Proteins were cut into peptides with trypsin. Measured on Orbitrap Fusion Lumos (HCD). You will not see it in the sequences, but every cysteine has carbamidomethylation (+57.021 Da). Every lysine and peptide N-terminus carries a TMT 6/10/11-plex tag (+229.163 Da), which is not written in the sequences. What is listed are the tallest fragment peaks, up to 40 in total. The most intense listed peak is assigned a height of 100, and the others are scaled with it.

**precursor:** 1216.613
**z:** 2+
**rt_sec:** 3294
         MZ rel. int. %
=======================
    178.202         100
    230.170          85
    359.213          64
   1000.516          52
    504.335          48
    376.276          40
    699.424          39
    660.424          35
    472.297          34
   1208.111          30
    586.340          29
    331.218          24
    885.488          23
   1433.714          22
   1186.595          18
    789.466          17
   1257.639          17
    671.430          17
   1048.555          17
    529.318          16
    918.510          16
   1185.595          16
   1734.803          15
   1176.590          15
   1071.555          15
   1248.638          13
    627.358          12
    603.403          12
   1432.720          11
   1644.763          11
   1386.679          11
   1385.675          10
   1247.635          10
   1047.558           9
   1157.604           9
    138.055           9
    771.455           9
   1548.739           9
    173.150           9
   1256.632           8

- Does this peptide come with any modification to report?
  No.

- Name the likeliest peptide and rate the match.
  ELGGLGEDANAEEEEGVQK [secure]

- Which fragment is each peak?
  * 230.170 = intact tag
* 331.218 = a1
* 359.213 = b1
* 376.276 = y1
* 472.297 = b2
* 504.335 = y2
* 529.318 = b3
* 586.340 = b4
* 603.403 = y3
* 660.424 = y4
* 671.430 = a5
* 699.424 = b5
* 771.455 = y5-18
* 789.466 = y5
* 885.488 = b7
* 918.510 = y6
* 1000.516 = b8
* 1047.558 = y7
* 1071.555 = b9
* 1157.604 = a10
* 1176.590 = y8
* 1185.595 = b10
* 1186.595 = b10 isotope
* 1208.111 = precursor-17^2
* 1247.635 = y9
* 1248.638 = y9 isotope
* 1256.632 = b11
* 1385.675 = b12
* 1386.679 = b12 isotope
* 1432.720 = y11

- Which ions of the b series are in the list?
  b1, b2, b3, b4, b5, b7, b8, b9, b10, b11 and b12.